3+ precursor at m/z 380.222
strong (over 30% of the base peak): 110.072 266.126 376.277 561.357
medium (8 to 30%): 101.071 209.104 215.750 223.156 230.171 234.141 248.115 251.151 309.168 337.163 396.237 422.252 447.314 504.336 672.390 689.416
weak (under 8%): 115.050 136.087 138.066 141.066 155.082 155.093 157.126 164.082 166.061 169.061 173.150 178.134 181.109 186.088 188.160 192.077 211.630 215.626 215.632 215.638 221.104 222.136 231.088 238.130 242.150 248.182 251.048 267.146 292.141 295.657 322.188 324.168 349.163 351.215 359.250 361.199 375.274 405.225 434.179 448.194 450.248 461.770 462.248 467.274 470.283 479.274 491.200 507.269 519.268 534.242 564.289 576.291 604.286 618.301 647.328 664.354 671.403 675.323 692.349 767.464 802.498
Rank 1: AGAHLQGGAK(+229.16) 99%
Modified residues: a TMT 6/10/11-plex tag on K10
Explained intensity: 75%
Bond coverage: 7 of 9
Observed mass: 1137.644 Da
Ion assignments: a2+ = 101.071 | imm(H) = 110.072 | internal GG = 115.050 | internal AH-CO = 181.109 | internal QG = 186.088 | internal AH = 209.104 | internal HL-CO = 223.156 | cleaved tag = 230.171 | internal LQ = 242.150 | internal HL = 251.151 | internal GAH = 266.126 | a4+ = 309.168 | internal AHL = 322.188 | b4+ = 337.163 | y1-NH3+ = 359.250 | y1+ = 376.277 | a5+ = 422.252 | y2+ = 447.314 | b5+ = 450.248 | y7-NH3++ = 461.770 | y7++ = 470.283 | y3+ = 504.336 | y4+ = 561.357 | b7-NH3+ = 618.301 | a8+ = 664.354 | y5-NH3+ = 672.390 | b8-NH3+ = 675.323 | y5+ = 689.416 | b8+ = 692.349 | y6+ = 802.498

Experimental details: The sample material stems from Homo sapiens. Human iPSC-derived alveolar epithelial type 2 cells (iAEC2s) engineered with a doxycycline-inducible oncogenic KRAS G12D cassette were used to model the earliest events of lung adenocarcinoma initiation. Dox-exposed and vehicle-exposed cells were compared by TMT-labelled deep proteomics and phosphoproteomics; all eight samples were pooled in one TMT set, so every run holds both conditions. Peptides were produced with trypsin as the protease. Mass spectrometer used: Q Exactive HF-X. Where isotope peaks gave a fragment's charge, it was converted to its singly charged m/z.